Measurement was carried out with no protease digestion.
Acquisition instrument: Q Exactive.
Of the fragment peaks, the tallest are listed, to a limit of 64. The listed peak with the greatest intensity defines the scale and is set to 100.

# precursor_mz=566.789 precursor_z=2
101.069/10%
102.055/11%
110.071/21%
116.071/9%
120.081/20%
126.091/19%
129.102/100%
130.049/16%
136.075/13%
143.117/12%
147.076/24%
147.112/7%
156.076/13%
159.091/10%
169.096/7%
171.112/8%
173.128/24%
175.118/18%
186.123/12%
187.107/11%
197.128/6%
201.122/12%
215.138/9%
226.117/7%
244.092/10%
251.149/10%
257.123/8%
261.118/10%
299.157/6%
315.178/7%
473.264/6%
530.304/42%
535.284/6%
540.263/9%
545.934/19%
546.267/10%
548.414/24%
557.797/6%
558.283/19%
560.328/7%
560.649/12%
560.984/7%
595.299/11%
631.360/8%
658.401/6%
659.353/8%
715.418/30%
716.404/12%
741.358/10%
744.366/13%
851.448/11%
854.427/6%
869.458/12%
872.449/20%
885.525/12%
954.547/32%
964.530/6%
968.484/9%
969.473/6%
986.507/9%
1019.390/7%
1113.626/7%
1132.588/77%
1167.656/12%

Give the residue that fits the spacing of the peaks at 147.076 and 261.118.
The residue mass of asparagine (N) is 114.043, which matches the gap of 114.042.

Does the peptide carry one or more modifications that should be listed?
No, none to report.

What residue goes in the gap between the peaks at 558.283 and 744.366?
The spacing comes out at 186.083. That corresponds to tryptophan (W), residue mass 186.079.

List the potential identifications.
1. KGISGDWKNQ, confident

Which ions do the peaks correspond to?
y1-NH3 (130.049), y1 (147.076), imm W (159.091), b2-NH3 (169.096), b2 (186.123), y2-NH3 (244.092), y2 (261.118), b6 (558.283), b7 (744.366), b8 (872.449), b9-H2O (968.484), b9-NH3 (969.473), b9 (986.507)